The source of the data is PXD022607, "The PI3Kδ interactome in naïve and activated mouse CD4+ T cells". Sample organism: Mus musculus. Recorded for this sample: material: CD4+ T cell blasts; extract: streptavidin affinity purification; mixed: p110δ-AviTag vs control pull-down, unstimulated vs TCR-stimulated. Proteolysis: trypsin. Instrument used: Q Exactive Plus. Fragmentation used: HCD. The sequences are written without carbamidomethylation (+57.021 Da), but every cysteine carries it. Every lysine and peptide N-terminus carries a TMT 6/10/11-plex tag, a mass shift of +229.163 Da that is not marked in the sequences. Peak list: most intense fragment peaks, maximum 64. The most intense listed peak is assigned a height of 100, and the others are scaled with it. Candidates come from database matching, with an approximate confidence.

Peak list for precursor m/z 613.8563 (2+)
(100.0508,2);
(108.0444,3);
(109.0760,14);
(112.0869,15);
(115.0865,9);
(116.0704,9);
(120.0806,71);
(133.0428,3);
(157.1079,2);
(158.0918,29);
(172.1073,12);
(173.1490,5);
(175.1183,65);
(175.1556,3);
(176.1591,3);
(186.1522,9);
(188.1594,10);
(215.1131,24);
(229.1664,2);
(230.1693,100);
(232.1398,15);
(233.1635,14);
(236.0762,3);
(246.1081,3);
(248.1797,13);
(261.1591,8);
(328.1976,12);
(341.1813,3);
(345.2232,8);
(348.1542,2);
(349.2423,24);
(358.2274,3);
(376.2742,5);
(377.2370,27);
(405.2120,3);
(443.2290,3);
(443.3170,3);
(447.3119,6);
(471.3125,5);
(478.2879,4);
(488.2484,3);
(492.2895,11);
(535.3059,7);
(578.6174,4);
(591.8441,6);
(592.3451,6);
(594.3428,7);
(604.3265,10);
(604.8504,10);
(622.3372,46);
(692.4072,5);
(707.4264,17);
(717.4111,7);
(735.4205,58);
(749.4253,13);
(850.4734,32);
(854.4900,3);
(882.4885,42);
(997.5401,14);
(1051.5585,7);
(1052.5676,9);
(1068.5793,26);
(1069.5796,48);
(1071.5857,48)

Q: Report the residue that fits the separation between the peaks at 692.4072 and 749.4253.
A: They sit 57.0181 apart, and that matches glycine (G) (residue mass 57.0215).

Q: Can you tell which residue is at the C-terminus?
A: Arginine, R.

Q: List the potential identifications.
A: FTGSIFIGR (prob. 99%)

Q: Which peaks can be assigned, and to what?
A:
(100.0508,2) unassigned;
(108.0444,3) unassigned;
(109.0760,14) unassigned;
(112.0869,15) imm(R-NH3);
(115.0865,9) unassigned;
(116.0704,9) unassigned;
(120.0806,71) imm(F);
(133.0428,3) unassigned;
(157.1079,2) y1-H2O;
(158.0918,29) y1-NH3;
(172.1073,12) unassigned;
(173.1490,5) unassigned;
(175.1183,65) y1;
(175.1556,3) unassigned;
(176.1591,3) unassigned;
(186.1522,9) unassigned;
(188.1594,10) unassigned;
(215.1131,24) y2-NH3;
(229.1664,2) unassigned;
(230.1693,100) whole tag;
(232.1398,15) y2;
(233.1635,14) internal IF-CO;
(236.0762,3) unassigned;
(246.1081,3) internal TGS;
(248.1797,13) unassigned;
(261.1591,8) internal IF;
(328.1976,12) y3-NH3;
(341.1813,3) unassigned;
(345.2232,8) y3;
(348.1542,2) unassigned;
(349.2423,24) a1;
(358.2274,3) unassigned;
(376.2742,5) unassigned;
(377.2370,27) b1;
(405.2120,3) internal GSIF;
(443.2290,3) unassigned;
(443.3170,3) unassigned;
(447.3119,6) unassigned;
(471.3125,5) unassigned;
(478.2879,4) b2;
(488.2484,3) unassigned;
(492.2895,11) y4;
(535.3059,7) b3;
(578.6174,4) unassigned;
(591.8441,6) unassigned;
(592.3451,6) unassigned;
(594.3428,7) a4;
(604.3265,10) b4-H2O;
(604.8504,10) prec-H2O^2+;
(622.3372,46) b4;
(692.4072,5) y6;
(707.4264,17) a5;
(717.4111,7) b5-H2O;
(735.4205,58) b5;
(749.4253,13) y7;
(850.4734,32) y8;
(854.4900,3) a6;
(882.4885,42) b6;
(997.5401,14) unassigned;
(1051.5585,7) unassigned;
(1052.5676,9) unassigned;
(1068.5793,26) unassigned;
(1069.5796,48) unassigned;
(1071.5857,48) unassigned

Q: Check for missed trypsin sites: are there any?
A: None were missed.

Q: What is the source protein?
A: 5'-3' exoribonuclease 1 (Xrn1, P97789), residues 931 to 939.

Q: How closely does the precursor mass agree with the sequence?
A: The theoretical value, m/z 613.8584, yields a relative error of -3.4 ppm.